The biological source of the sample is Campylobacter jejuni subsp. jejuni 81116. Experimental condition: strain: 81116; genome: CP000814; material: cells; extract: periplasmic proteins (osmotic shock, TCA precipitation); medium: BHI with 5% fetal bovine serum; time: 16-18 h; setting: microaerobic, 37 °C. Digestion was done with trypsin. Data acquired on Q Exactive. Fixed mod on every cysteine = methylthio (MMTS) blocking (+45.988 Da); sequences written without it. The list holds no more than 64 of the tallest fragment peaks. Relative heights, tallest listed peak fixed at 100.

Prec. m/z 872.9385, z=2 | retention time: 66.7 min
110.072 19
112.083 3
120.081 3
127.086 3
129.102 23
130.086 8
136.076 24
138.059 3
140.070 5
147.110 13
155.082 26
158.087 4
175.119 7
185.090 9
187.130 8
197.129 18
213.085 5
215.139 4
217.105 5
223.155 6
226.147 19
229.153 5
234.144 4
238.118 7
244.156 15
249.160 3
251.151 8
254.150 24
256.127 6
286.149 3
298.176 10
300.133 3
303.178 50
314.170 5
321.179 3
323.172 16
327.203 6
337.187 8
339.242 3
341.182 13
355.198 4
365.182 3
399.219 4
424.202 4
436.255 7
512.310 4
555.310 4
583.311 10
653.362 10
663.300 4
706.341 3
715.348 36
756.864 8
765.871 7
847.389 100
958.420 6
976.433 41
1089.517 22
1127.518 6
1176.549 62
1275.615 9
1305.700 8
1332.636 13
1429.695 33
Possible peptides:
1. ITTPGVSIEPSGSTDQR: 0.99
Mods: none
Chemical formula: C72H121N21O29
Calculated mass: 1743.8639 Da
Error: -0.8 ppm
Cleavages seen: 11 of 16
Residues whose order the peaks leave open: I1-T2, P10-S11, G12-D15
Assignments: 175.119 y1 +R | 303.178 y2 +Q | 663.300 y6 | 847.389 y8 +PS | 424.202 y8^2 | 976.433 y9 +E | 1089.517 y10 +I | 1176.549 y11 +S | 1275.615 y12 +V | 1332.636 y13 +G | 1429.695 y14 +P | 715.348 y14^2 | 765.871 y15^2 +T | 215.139 b2 +IT | 286.149 y2-17 | 958.420 y9-18 | 706.341 y14-18^2 | 756.864 y15-18^2 | 197.129 b2-18 | 298.176 b3-18 | 127.086 int. PG-28 | 155.082 int. PG | 185.090 int. PS | 238.118 int. TPG-18 | 254.150 int. PGV | 256.127 int. TPG | 341.182 int. PGVS | 355.198 int. TPGV | 583.311 int. PGVSIE